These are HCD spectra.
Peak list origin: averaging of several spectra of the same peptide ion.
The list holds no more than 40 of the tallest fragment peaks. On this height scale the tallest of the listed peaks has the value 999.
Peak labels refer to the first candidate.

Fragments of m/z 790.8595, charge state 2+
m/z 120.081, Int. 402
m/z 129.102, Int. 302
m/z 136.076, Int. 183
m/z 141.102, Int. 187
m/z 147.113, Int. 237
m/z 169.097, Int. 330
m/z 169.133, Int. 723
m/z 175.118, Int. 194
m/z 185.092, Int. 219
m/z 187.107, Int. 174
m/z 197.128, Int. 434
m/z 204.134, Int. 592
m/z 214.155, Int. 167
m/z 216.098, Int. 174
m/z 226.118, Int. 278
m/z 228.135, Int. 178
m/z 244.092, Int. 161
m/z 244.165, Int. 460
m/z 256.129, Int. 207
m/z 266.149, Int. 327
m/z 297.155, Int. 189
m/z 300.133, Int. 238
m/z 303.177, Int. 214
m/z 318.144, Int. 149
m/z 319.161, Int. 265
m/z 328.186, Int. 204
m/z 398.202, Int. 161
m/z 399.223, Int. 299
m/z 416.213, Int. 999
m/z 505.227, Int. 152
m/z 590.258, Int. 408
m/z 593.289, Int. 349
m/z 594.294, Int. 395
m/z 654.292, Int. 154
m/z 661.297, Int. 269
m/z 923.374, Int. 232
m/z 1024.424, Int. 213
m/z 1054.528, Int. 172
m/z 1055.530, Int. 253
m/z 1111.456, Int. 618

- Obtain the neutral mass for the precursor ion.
  Neutral mass: 1579.704 Da; formula: (m/z − 1.00728) × 2.

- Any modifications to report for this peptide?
  Yes (propionamide on C11).

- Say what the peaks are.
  {"y4": 416.213, "internal PV-CO": 169.133, "y10": 1111.456, "y2": 204.134, "internal PV": 197.128, "y5": 590.258, "b2-H2O": 169.097, "y1-H2O": 129.102, "y6": 661.297, "y3": 319.161, "y1": 147.113, "y8": 923.374, "internal SP": 185.092, "y9": 1024.424, "b3-H2O": 256.129, "b2": 187.107, "y4-H2O": 398.202, "y12^2": 654.292}

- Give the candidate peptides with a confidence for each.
  VSSPVSTMMAC(+71.04)PDGK
Conf.: secure

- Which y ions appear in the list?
  y1, y2, y3, y4, y5, y6, y8, y9, y10 and y12.

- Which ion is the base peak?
  Peak m/z 416.213 -> y4: the last 4 residues (PDGK), charge 1+.

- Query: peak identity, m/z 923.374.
  What appears at m/z 923.374 is y8, namely the last 8 residues (MMACPDGK), charge 1+.